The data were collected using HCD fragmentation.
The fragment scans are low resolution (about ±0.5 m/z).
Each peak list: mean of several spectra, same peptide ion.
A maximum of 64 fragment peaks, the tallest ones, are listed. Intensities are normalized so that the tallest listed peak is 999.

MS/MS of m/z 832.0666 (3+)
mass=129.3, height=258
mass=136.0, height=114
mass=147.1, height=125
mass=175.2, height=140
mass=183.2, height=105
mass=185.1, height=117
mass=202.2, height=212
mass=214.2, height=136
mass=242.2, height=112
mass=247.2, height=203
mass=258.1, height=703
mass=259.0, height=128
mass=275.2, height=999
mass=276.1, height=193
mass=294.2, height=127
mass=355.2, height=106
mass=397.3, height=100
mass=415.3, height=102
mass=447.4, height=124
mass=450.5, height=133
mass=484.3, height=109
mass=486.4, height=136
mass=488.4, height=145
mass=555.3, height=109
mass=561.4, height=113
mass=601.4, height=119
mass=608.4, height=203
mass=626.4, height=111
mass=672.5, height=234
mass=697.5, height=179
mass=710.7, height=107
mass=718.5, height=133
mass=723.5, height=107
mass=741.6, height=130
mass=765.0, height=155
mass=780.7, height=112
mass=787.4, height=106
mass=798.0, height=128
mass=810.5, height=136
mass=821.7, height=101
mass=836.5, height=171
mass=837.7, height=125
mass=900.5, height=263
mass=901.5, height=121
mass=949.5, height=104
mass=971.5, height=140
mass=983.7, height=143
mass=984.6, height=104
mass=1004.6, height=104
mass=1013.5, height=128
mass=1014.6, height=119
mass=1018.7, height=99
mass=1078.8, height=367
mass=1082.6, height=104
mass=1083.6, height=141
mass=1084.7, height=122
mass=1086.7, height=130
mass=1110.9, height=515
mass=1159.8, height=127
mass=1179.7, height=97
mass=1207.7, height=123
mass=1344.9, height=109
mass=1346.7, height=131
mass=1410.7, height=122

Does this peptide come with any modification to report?
Yes, this peptide has oxidation on M22.

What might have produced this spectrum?
HHPGSIEAAAIMEHILDGSSFM[Oxidation]K
Estimated confidence: near certain

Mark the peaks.
147.1 y1; 294.2 y2; 787.4 y7; 1013.5 y9; 1410.7 y12; 1110.9 y21++; 275.2 b2; 415.3 b8++; 971.5 b10; 486.4 b10++; 741.6 b14++; 1018.7 b20-H2O++; 247.2 a2; 601.4 a6; 258.1 b2-NH3 or b5++; 608.4 b12++ or b17+++; 798.0 y14++ or b15++; 900.5 y8 or b9

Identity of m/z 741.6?
It is b14++ at m/z 741.6: the first 14 residues (HHPGSIEAAAIMEH), charge 2+.

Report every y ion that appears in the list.
y1, y2, y7, y9, y12 and y21.